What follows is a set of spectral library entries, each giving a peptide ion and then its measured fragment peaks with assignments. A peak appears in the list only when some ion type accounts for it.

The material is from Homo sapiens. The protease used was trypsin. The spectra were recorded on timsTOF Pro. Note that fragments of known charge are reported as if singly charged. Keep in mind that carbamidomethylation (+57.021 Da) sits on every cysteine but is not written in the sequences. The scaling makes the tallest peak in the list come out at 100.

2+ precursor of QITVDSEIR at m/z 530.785
288.200 : 2 = y2
326.172 : 7 = b3-NH3
504.277 : 29 = y4
619.306 : 68 = y5
718.375 : 19 = y6
755.362 : 3 = b7-H2O
802.404 : 2 = y7-NH3
819.423 : 100 = y7
932.506 : 2 = y8
ID confidence: 99%

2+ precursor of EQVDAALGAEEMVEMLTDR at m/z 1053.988
391.189 : 36 = y3
454.190 : 54 = b4-H2O
525.229 : 100 = b5-H2O
543.245 : 51 = b5
596.268 : 65 = b6-H2O
614.277 : 65 = b6
635.307 : 53 = y5
709.352 : 21 = b7-H2O
764.363 : 48 = y6
766.367 : 34 = b8-H2O
784.385 : 29 = b8
867.390 : 18 = y16-NH3²⁺
977.458 : 16 = y8-NH3
1123.505 : 23 = y9
1244.536 : 13 = b12
1323.601 : 24 = y11
1380.622 : 20 = y12
2106.982 : 29 = p
ID confidence: 99%